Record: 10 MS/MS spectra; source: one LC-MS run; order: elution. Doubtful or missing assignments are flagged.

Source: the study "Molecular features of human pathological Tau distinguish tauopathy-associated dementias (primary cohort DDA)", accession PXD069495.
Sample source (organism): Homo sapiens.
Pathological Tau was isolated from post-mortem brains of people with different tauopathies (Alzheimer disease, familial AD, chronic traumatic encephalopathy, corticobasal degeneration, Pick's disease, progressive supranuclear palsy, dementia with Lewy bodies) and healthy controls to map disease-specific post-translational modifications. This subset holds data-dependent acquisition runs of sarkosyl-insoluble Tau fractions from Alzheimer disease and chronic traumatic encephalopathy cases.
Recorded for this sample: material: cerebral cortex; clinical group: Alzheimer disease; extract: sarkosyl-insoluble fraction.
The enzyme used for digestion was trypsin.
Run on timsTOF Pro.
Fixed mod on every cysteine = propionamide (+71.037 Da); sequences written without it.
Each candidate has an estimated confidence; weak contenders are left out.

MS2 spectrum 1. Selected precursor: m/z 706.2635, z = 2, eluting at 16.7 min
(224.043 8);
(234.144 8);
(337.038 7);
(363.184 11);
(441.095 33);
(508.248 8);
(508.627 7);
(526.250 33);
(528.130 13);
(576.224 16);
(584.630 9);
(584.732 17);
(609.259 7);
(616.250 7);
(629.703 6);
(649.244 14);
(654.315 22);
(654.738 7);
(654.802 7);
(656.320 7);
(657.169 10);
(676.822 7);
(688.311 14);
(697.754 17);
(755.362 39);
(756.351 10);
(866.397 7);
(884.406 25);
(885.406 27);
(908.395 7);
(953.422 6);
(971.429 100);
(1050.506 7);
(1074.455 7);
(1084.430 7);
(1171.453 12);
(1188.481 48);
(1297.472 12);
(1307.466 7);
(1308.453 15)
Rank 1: no peptide assigned

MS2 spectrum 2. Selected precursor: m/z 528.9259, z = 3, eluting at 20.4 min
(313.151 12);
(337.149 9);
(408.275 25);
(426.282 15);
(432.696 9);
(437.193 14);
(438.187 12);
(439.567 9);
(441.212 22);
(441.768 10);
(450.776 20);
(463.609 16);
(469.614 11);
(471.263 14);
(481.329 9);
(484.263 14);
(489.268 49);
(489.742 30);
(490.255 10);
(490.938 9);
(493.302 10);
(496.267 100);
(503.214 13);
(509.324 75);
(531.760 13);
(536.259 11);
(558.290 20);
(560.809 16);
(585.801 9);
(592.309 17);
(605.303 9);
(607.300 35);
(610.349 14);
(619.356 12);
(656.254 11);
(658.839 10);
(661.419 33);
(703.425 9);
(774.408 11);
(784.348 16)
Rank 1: unknown

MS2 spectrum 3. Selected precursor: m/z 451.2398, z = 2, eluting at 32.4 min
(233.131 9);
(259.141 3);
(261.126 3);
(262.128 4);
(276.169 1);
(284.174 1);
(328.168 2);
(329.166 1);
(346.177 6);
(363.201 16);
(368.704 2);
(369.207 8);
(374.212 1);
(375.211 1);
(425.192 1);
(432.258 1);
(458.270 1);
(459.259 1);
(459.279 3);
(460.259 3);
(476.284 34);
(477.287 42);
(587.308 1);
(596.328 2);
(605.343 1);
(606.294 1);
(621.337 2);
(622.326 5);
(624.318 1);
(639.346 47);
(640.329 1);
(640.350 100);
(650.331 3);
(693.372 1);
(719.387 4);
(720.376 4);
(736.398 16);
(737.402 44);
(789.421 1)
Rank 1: no confident match

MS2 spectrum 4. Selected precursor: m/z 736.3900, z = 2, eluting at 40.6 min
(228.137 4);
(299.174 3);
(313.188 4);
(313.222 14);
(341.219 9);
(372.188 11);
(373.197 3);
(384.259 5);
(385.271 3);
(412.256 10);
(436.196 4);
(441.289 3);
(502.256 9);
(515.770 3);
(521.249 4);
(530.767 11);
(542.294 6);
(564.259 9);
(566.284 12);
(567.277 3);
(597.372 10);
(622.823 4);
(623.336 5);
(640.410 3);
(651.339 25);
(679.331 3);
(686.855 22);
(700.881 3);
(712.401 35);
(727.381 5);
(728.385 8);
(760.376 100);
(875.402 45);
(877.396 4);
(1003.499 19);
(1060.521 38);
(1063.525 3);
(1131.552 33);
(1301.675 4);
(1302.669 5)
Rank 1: unidentified

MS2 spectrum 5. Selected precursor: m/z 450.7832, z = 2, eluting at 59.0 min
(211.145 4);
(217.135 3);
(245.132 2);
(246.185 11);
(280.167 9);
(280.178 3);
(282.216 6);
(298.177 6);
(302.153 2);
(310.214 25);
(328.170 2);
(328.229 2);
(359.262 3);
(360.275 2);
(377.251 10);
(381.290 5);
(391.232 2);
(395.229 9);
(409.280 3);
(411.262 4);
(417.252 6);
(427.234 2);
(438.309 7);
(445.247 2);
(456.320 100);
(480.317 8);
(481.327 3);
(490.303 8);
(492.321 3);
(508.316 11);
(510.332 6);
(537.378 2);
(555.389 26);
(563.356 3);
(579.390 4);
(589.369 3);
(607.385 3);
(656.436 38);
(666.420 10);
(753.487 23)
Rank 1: not identified

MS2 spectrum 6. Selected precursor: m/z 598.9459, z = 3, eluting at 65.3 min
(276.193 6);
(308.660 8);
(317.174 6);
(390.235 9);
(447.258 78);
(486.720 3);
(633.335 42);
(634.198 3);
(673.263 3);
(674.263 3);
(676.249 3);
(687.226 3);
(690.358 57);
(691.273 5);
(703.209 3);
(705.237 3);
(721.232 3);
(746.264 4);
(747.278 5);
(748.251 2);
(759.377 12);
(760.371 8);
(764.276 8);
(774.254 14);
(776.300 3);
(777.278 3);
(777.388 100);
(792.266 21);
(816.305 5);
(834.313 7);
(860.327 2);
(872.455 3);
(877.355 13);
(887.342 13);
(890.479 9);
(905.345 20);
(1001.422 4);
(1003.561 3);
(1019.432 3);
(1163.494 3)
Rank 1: not identified

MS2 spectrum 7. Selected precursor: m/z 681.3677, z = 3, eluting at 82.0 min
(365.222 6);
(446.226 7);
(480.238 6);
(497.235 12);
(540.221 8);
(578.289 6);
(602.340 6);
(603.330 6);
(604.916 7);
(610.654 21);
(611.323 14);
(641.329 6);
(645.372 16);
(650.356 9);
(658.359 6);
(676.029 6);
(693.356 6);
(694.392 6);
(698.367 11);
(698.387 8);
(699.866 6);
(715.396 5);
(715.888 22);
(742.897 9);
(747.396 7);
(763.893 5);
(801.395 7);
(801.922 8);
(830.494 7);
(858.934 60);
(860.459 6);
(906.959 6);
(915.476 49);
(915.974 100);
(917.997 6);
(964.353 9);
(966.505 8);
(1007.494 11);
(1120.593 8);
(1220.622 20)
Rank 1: no reliable match

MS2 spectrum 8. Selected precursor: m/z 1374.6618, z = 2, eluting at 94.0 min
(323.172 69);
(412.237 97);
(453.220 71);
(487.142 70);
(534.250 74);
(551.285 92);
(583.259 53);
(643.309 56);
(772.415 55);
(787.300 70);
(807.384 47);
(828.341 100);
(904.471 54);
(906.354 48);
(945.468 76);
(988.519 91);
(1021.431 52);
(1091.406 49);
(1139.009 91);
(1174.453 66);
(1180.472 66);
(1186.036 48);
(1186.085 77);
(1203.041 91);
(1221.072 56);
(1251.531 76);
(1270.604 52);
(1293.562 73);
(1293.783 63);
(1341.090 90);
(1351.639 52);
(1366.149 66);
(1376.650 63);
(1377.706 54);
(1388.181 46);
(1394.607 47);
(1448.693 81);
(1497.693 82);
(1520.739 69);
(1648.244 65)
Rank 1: no peptide assigned

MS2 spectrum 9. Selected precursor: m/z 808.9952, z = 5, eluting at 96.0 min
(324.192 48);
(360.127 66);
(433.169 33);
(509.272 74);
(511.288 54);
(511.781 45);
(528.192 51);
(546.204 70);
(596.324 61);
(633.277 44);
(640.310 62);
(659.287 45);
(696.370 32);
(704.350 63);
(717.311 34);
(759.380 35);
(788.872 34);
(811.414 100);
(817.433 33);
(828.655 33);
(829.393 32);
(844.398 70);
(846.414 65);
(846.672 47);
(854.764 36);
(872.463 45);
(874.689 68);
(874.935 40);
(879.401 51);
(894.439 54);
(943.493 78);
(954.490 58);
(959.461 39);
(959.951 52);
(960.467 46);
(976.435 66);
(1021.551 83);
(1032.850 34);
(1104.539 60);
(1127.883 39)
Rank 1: no reliable match

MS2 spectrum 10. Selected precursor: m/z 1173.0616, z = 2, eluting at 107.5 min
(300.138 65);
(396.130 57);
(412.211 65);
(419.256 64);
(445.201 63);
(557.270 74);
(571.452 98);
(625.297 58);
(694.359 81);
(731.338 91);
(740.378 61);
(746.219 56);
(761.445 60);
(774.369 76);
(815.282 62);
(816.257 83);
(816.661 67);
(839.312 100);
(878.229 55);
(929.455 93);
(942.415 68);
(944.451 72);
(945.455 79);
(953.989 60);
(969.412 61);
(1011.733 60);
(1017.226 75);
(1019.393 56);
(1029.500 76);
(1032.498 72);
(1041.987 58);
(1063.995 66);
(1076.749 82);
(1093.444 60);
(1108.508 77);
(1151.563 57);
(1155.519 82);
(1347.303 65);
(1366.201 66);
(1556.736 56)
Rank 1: unidentified